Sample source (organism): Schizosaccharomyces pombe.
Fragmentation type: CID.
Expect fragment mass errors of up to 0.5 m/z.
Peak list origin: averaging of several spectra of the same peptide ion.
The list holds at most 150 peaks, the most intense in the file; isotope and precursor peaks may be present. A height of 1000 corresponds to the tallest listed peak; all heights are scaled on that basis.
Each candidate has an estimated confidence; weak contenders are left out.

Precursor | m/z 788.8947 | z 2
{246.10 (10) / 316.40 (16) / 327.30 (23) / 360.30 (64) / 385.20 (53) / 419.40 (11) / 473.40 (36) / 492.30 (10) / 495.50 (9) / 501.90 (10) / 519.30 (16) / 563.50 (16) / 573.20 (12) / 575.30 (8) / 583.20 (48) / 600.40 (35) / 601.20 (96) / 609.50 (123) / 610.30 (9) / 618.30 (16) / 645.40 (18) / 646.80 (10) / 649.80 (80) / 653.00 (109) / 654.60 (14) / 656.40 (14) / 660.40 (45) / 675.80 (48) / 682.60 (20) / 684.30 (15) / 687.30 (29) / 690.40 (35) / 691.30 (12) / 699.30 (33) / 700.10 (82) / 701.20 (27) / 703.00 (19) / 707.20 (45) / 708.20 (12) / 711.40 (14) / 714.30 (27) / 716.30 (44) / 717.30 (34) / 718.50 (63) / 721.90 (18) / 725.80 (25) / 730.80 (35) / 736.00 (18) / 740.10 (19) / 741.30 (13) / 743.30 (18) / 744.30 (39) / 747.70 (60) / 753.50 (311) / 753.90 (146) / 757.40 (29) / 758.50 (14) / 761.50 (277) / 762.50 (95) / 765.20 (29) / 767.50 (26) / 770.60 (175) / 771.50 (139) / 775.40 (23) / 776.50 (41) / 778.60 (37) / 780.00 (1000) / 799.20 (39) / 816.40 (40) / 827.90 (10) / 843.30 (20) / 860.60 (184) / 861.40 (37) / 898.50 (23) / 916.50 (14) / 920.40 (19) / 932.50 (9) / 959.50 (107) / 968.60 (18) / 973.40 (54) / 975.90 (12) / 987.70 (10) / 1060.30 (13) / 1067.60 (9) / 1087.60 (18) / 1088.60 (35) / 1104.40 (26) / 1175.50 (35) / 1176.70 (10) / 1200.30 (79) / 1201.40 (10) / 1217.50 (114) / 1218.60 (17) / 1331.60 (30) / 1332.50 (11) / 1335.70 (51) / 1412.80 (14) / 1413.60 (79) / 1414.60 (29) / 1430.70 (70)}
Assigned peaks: 360.30 y3; 473.40 y4; 761.50 y6; 860.60 y7; 959.50 y8; 1088.60 y9; 1175.50 y10; 1335.70 y11; 816.40 b7; 1104.40 b9; 1217.50 b10; 1331.60 b11; 385.20 b3-17; 600.40 b5-18; 699.30 b6-18; 1413.60 b12-17; 601.20 b5-17 or y5; 780.00 p-18(2+); 762.50 y6+i; 861.40 y7+i; 1176.70 y10+i; 1218.60 b10+i; 1332.50 b11+i; 1414.60 b12-17+i
Peptide matches:
- QLC(cam)SEVVC(cam)QLNVK 99%
PTMs: carbamidomethylation on C3 and carbamidomethylation on C8
Formula: C65H113N19O22S2
Explained intensity: 47%
Bonds covered: 9 of 12
Order not fixed by the main ion series: Q1-L2, C8-Q9, V12-K13